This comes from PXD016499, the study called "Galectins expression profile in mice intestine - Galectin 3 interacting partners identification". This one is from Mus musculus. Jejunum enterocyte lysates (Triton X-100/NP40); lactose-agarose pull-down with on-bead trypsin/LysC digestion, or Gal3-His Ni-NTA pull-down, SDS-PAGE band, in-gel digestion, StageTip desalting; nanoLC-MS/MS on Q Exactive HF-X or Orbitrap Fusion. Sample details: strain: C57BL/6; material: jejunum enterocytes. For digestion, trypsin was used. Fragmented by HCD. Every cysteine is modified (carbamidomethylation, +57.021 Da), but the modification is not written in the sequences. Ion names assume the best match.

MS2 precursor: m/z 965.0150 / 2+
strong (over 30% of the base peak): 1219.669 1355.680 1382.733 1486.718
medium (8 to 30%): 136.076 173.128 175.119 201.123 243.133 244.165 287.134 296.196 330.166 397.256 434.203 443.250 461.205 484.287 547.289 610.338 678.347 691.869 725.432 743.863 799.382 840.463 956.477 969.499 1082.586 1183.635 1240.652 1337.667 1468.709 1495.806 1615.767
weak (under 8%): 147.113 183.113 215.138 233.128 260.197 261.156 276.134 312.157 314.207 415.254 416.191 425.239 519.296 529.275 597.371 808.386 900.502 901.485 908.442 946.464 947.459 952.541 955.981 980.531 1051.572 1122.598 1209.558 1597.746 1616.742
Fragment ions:
- 175.119: y1
- 980.531: y7
- 1051.572: y8
- 1219.669: y10
- 610.338: y10^2
- 1382.733: y11
- 691.869: y11^2
- 1495.806: y12
- 287.134: b3
- 434.203: b4
- 547.289: b5
- 416.191: b4-H2O
- 529.275: b5-H2O
- 519.296: a5
- 136.076: Y immonium
Top candidate: SAQFLYPAAQLQHLWR
Probability correct: 0.99
PTMs: none
Monoisotopic mass: 1928.0057 Da
Precursor error: +5.0 ppm
Intensity explained: 31%
Cleavages seen: 7 of 15
Protein match: Alpha-mannosidase 2C1 (Man2c1, Q91W89)
Residues: 553-568
Species: Mus musculus
Order not shown by the fragments: S1-Q3, P7-A8, Q10-W15